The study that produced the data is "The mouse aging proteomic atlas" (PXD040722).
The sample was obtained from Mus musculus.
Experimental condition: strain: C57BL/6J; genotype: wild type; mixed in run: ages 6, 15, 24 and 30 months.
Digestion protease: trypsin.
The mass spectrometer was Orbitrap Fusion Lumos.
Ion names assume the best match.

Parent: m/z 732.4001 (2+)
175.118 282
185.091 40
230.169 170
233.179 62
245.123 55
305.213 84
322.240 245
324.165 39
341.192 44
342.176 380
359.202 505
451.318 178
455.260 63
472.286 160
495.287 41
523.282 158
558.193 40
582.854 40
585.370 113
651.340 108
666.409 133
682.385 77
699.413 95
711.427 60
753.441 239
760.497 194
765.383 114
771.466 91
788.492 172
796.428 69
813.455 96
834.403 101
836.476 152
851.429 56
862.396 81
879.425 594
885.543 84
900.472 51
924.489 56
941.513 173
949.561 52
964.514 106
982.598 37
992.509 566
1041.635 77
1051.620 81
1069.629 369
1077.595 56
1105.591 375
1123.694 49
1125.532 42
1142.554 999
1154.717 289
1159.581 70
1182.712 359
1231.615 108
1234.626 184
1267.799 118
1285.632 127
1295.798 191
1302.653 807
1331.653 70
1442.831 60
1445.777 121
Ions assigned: y1 at 175.118 | y3 at 359.202 | y4 at 472.286 | y5 at 585.370 | y6 at 699.413 | y7 at 813.455 | y8 at 941.513 | b1 at 523.282 | b2 at 651.340 | b3 at 765.383 | b4 at 879.425 | b5 at 992.509 | b6 at 1105.591 | y2-NH3 at 245.123 | y3-H2O at 341.192 | y3-NH3 at 342.176 | y4-NH3 at 455.260 | y6-NH3 at 682.385 | y7-NH3 at 796.428 | y8-NH3 at 924.489 | b4-NH3 at 862.396 | a1 at 495.287 | a4 at 851.429 | a5 at 964.514 | a6 at 1077.595 | whole tag at 305.213
Best candidate: [TMTpro]-W[Dioxidation]QNNLLPSR - 90%
Calculated mass: 1462.7853 Da | Mass error: +0.2 ppm | Bond coverage: 7 of 8 | Protein match: Small ribosomal subunit protein uS8 (Rps15a, P62245) | Position in protein: 89-97 | Protein's organism: Mus musculus | Residues the ladder does not order: P7-S8